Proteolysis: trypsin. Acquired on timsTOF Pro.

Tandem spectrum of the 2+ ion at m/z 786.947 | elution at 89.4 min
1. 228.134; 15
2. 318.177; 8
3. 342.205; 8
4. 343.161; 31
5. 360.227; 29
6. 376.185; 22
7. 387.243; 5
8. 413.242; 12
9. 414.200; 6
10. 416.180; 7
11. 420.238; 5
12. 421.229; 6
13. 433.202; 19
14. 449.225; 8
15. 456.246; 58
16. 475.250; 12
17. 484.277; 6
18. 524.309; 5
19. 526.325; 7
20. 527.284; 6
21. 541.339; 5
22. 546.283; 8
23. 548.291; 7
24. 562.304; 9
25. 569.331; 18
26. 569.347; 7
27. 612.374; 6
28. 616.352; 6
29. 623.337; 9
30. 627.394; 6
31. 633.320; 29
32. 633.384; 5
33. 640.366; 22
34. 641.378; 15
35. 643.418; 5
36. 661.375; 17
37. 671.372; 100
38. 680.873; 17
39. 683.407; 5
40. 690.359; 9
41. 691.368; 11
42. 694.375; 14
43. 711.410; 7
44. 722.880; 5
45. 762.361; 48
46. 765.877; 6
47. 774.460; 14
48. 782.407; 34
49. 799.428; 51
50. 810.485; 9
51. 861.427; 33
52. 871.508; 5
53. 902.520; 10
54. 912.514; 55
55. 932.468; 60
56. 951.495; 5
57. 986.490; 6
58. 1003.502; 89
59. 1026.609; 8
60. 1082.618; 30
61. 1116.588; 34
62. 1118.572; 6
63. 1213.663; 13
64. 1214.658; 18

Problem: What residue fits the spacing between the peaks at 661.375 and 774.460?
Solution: Subtraction gives 113.085, which matches the residue mass of leucine or isoleucine (L/I) (113.084).

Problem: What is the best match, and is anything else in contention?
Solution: VLFMGLLQPVVDGGK, probability 0.99

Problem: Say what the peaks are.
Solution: {"y4": 376.19, "y5": 475.25, "y7": 671.37, "y8": 799.43, "y9": 912.51, "y11": 1082.62, "y12": 1213.66, "y13^2": 680.87, "b3": 360.23, "b5": 548.29, "b6": 661.38, "b7": 774.46, "b8": 902.52, "y8-17": 782.41, "a6": 633.38, "int. LFMG": 449.23, "y12 iso1": 1214.66}

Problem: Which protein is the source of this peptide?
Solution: NADH-ubiquinone oxidoreductase chain 1 (ND1, J7KL38), residues 43 to 57.

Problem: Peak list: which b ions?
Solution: b3, b5, b6, b7 and b8.

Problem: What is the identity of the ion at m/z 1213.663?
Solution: m/z 1213.663 is identified as y12, representing the last 12 residues (MGLLQPVVDGGK), charge 1+.